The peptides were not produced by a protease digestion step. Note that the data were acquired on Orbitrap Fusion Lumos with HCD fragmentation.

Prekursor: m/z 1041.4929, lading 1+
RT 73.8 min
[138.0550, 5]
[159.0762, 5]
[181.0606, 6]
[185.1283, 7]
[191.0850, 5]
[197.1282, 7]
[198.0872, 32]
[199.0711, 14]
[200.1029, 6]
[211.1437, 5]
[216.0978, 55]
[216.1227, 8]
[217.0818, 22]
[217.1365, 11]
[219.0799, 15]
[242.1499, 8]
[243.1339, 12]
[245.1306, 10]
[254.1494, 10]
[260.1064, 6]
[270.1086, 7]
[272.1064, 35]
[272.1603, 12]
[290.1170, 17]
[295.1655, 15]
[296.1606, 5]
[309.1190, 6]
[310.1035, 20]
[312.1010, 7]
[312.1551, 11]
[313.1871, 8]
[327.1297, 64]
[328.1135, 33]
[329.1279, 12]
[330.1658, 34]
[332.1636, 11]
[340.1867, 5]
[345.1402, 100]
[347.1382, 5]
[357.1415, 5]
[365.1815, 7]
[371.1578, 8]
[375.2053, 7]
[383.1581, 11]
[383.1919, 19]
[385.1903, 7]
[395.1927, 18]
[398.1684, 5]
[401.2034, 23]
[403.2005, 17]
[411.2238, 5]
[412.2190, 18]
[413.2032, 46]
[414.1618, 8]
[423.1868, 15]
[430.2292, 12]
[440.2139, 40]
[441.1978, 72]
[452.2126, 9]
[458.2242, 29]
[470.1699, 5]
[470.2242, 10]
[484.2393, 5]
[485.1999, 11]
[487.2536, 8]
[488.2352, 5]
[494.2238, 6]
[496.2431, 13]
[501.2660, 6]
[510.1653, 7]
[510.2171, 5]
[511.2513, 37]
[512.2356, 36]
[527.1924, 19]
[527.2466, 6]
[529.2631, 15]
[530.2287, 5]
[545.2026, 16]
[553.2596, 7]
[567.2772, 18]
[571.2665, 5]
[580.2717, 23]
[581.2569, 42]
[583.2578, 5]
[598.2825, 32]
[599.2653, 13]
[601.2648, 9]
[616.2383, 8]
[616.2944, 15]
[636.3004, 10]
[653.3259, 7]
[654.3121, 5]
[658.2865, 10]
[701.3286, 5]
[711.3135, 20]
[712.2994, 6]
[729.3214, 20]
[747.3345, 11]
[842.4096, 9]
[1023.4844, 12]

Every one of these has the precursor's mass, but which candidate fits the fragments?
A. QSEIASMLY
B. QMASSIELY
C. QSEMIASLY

Answer: A

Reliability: 99%
Fragment assignments: 345.1402 = b3 | 441.1978 = b4-NH3 | 216.0978 = b2 | 440.2139 = b4-H2O | 511.2513 = b5-H2O | 512.2356 = b5-NH3 | 272.1064 = int. ASM-H2O | 330.1658 = int. SEI | 598.2825 = b6-H2O | 458.2242 = b4 | 401.2034 = int. SEIA | 729.3214 = b7-H2O | 403.2005 = int. IASM | 290.1170 = int. ASM | 616.2944 = b6 | 295.1655 = y2 | 529.2631 = b5 | 599.2653 = b6-NH3 | 1023.4844 = p-H2O | 272.1603 = int. IAS | 430.2292 = a4 | 312.1551 = int. SEI-H2O | 332.1636 = int. SML | 747.3345 = b7 | 254.1494 = int. IAS-H2O | 842.4096 = b8-H2O | 501.2660 = a5